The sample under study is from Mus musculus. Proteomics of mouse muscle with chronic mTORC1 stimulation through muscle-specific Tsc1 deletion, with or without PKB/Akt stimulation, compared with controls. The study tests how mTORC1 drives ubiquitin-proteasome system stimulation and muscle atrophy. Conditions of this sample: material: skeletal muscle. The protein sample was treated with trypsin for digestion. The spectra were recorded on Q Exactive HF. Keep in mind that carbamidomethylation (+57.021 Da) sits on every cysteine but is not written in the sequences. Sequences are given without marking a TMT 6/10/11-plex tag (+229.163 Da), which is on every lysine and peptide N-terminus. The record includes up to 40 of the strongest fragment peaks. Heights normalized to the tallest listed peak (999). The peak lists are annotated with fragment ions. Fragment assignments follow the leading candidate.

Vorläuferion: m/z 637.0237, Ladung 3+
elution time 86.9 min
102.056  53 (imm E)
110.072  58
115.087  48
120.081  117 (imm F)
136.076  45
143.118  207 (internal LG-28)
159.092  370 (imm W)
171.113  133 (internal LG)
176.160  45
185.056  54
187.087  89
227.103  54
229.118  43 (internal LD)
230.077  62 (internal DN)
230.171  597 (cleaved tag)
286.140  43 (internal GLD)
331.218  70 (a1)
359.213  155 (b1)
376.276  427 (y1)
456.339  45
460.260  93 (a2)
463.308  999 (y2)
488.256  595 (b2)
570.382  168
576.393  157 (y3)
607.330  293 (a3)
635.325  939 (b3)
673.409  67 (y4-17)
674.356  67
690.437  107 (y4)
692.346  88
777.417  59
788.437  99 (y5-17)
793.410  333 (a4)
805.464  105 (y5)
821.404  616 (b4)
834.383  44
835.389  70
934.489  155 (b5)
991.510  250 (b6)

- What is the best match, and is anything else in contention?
  1. EEFWLGLDNLSK [99%]

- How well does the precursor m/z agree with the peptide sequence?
  Taking 637.0206 as the calculated m/z, the error equals +4.9 ppm.

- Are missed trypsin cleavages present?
  Missed sites: 0.

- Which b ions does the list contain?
  b1, b2, b3, b4, b5 and b6.

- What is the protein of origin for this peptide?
  Tenascin (Tnc, Q80YX1), residues 1961 to 1972.